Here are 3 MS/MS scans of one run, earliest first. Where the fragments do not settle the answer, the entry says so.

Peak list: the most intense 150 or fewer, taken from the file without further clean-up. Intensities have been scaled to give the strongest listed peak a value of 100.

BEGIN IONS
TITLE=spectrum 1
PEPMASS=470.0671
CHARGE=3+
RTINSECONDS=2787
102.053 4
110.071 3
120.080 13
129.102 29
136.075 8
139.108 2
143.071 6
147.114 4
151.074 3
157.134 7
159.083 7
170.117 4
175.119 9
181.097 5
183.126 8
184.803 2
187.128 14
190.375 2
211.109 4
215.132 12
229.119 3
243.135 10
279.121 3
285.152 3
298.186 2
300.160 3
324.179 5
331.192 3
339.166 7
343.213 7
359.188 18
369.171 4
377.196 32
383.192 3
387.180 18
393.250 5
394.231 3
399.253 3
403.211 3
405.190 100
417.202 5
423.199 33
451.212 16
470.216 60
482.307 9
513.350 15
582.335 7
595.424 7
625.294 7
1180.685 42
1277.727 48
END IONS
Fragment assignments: no assignments
Suggested sequence: unknown

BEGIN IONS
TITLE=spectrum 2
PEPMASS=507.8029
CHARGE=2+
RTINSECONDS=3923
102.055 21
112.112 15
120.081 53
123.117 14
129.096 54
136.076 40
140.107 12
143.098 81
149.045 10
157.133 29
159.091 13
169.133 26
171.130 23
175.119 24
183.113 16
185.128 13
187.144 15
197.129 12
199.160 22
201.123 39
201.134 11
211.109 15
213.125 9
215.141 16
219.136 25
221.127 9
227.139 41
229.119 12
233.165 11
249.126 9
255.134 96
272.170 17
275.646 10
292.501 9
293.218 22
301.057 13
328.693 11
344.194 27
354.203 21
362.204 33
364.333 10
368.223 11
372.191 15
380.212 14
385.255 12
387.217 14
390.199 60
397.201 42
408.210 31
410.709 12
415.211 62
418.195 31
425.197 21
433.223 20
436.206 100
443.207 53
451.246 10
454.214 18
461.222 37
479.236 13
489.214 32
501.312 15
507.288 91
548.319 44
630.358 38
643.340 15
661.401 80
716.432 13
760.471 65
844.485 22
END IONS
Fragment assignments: no assignments
Suggested sequence: none found

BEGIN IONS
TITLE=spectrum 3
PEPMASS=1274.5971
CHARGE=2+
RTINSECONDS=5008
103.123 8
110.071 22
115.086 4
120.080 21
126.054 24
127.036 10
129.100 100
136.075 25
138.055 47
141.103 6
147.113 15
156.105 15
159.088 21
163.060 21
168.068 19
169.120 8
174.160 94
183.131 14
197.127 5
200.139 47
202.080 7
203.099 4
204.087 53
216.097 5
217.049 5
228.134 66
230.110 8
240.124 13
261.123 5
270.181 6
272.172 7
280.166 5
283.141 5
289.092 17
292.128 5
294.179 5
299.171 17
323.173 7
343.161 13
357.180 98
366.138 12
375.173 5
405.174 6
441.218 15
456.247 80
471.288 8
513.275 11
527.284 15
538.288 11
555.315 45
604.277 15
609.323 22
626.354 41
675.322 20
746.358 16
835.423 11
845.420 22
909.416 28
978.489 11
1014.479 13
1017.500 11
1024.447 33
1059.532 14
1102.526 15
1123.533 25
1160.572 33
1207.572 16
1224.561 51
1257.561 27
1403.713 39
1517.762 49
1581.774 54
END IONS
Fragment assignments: no assignments
Suggested sequence: unknown

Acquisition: Peptides were produced with trypsin as the protease.